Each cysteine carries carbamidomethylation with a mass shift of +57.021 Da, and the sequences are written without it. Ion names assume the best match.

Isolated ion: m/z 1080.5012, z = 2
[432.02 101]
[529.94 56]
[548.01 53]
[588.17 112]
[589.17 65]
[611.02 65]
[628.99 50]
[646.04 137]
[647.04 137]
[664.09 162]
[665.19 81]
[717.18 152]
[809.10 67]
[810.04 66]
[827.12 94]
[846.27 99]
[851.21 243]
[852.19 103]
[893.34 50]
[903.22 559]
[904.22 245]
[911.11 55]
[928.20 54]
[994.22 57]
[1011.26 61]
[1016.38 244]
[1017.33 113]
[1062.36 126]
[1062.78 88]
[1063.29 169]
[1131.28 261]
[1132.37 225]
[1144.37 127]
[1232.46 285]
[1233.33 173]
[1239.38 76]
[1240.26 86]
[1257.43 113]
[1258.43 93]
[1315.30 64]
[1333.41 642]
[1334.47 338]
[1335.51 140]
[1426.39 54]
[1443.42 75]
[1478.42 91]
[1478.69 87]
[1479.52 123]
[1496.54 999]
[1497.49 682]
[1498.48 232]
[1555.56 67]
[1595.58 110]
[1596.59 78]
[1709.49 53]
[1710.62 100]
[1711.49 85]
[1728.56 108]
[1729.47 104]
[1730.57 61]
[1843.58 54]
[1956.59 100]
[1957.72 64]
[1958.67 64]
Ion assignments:
432.02: y4
588.17: y6
717.18: y7
846.27: y8
903.22: y9
1016.38: y10
1131.28: y11
1232.46: y12
1333.41: y13
1496.54: y14
1595.58: y15
664.09: b6
827.12: b7
928.20: b8
1144.37: b10
1257.43: b11
1443.42: b13
1728.56: b16
1843.58: b17
1956.59: b18
1479.52: y14-NH3
548.01: b5-NH3
646.04: b6-H2O
809.10: b7-H2O
911.11: b8-NH3
1011.26: b9-H2O
1239.38: b11-H2O
1426.39: b13-NH3
1555.56: b14-NH3
1710.62: b16-H2O
665.19: b6 iso1
904.22: y9 iso1
1017.33: y10 iso1
1132.37: y11 iso1
1233.33: y12 iso1
1258.43: b11 iso1
1334.47: y13 iso1
1497.49: y14 iso1
1596.59: y15 iso1
1711.49: b16-H2O iso1
1729.47: b16 iso1
1957.72: b18 iso1
Candidates: {"SESFNVYTTDLGEEGVDLGK": "secure, 99%"}
Formula: C93H142N22O37
Calculated mass: 2158.9906 Da
Share of listed intensity explained: 78%
Backbone bonds with an ion: 13 of 19
Neutral mass: 2158.988 Da
Residues whose order the peaks leave open: S1-N5, G15-V16, G19-K20

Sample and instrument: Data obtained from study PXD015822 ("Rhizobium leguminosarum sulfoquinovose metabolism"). The origin of the sample is Rhizobium cf. leguminosarum. Sample conditions: material: whole cell lysate; treatment: sulfoquinovose. Cleavage enzyme: trypsin. The fragmentation method was CID, and the measurements were made on LTQ Orbitrap Elite. Expect fragment mass errors of up to 0.5 m/z.